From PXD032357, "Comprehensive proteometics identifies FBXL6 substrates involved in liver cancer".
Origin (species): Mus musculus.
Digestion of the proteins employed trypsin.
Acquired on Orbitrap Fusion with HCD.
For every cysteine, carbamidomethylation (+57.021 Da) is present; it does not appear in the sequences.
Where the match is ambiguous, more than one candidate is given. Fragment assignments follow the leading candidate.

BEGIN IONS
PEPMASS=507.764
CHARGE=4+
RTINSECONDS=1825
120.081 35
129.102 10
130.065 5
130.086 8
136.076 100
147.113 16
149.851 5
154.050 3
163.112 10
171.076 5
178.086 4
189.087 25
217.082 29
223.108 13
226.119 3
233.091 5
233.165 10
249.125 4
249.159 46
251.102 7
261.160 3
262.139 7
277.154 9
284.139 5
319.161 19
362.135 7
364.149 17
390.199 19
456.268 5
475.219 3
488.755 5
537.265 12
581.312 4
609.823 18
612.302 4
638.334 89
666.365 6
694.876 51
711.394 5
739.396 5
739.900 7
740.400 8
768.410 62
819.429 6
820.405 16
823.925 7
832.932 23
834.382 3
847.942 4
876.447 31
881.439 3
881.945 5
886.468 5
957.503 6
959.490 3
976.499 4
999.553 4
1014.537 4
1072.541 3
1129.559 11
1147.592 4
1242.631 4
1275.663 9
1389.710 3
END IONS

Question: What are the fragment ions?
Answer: [(120.081, "F immonium"), (129.102, "y1-H2O"), (130.086, "y1-NH3"), (136.076, "Y immonium"), (147.113, "y1"), (189.087, "internal SE-CO"), (217.082, "internal SE"), (223.108, "internal YS-CO"), (233.091, "internal YS-H2O"), (233.165, "internal FL-CO"), (249.159, "a2"), (251.102, "internal YS"), (261.160, "internal FL"), (262.139, "y2"), (277.154, "b2"), (284.139, "internal PW"), (319.161, "y3"), (364.149, "internal SEF"), (390.199, "y4"), (456.268, "internal GK[GG]R"), (475.219, "b4-H2O"), (488.755, "y8 2+"), (537.265, "y5"), (609.823, "y9 2+"), (638.334, "y10 2+"), (694.876, "y11 2+"), (768.410, "y12 2+"), (820.405, "y7"), (823.925, "y13-H2O 2+"), (832.932, "y13 2+"), (876.447, "y14 2+"), (976.499, "y8"), (1275.663, "y10")]

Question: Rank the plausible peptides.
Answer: LYSEFLGK[GG]RPWFAGDK
ID confidence: confident, 99%

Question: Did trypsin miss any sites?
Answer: No missed sites.

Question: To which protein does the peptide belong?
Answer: Glutathione S-transferase Mu 3 (Gstm3, P19639), residues 137 to 152 (not unique: other genes encoding it, 2).

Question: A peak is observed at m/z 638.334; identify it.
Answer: For m/z 638.334, the assignment is y10 2+: the last 10 residues (GKRPWFAGDK), charge 2+.

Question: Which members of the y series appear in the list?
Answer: y1, y2, y3, y4, y5, y7, y8, y9, y10, y11, y12, y13 and y14.